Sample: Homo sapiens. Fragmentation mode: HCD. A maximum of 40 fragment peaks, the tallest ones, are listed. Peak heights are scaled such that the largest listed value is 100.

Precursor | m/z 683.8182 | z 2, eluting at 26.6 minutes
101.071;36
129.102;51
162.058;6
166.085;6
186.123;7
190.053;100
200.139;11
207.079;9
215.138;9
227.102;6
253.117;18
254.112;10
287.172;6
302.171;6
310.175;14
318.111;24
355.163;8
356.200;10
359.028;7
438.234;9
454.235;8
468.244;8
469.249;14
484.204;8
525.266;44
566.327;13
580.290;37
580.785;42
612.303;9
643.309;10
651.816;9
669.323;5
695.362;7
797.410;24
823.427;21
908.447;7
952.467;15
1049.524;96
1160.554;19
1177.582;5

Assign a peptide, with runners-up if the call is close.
{"[Acetyl]-M[Oxidation]QPEGAEKGKSF": "confident, 99%"}

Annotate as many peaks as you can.
166.085 → y1
253.117 → y2
438.234 → y4
566.327 → y5
823.427 → y8
952.467 → y9
1049.524 → y10
525.266 → y10(2+)
1177.582 → y11
190.053 → b1
318.111 → b2
1160.554 → y11-NH3
580.290 → y11-H2O(2+)
580.785 → y11-NH3(2+)
254.112 → b2-CH4SO
162.058 → a1
651.816 → precursor-CH4SO(2+)
186.123 → int(KG)
227.102 → int(PE)
355.163 → int(QPE)
484.204 → int(PEGAE)
101.071 → immonium Q

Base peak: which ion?
The ion observed at m/z 190.053 is b1. It represents the first residue (M), charge 1+.

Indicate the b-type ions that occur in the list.
b1 and b2.

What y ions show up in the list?
y1, y2, y4, y5, y8, y9, y10 and y11.